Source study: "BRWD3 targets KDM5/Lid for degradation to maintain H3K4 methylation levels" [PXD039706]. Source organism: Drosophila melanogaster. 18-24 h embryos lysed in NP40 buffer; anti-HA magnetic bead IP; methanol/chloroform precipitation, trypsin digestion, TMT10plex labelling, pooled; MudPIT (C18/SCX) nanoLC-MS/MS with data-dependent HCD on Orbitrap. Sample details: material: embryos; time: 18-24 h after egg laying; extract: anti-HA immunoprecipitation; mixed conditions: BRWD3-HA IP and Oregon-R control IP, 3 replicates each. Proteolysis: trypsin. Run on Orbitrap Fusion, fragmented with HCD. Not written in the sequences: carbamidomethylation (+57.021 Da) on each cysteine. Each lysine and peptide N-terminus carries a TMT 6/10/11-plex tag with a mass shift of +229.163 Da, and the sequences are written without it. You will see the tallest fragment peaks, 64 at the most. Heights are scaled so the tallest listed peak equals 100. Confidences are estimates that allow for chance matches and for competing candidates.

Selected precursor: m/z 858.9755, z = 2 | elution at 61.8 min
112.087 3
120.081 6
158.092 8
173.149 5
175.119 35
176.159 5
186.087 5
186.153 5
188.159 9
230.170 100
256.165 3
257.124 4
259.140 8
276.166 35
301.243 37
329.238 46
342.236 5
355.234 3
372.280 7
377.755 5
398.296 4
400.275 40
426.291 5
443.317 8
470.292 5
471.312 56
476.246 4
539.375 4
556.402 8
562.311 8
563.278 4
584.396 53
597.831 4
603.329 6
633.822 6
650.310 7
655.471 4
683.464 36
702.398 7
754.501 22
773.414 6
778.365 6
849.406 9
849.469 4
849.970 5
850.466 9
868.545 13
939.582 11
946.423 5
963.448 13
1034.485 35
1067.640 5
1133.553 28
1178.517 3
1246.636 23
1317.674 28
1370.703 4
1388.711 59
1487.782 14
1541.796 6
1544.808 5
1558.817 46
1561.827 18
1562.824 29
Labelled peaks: {"y1+": 175.119, "y2+": 276.166, "y4+": 476.246, "y5+": 563.278, "y6+": 650.310, "y7+": 778.365, "y8+": 849.406, "y9+": 963.448, "y10+": 1034.485, "y11+": 1133.553, "y12+": 1246.636, "y13+": 1317.674, "y14+": 1388.711, "b1+": 329.238, "b2+": 400.275, "b3+": 471.312, "b4+": 584.396, "b5+": 683.464, "b6+": 754.501, "b7+": 868.545, "b8+": 939.582, "b9+": 1067.640, "y1-NH3+": 158.092, "y2-NH3+": 259.140, "y9-NH3+": 946.423, "y14-H2O+": 1370.703, "a1+": 301.243, "a2+": 372.280, "a3+": 443.317, "a4+": 556.402, "a5+": 655.471, "precursor-H2O++": 849.970, "precursor-NH3++": 850.466, "internal AN": 186.087, "internal AAL": 256.165, "internal ANA": 257.124, "internal AALV": 355.234, "Imm-R-NH3": 112.087, "whole tag": 230.170}
What it could be:
1. VAALVANAQSSAETR (confident)
PTMs: only the fixed ones; Molecular formula: C69[13C]4H126N21[15N]O25; Calculated mass: 1715.9369 Da; Matched intensity: 78%; Cleavages seen: 13 of 14; Source protein: Anillin (scra, Q9V4P1); Residues: 453-467; Taxon: Drosophila melanogaster; Precursor neutral mass: 1715.936 Da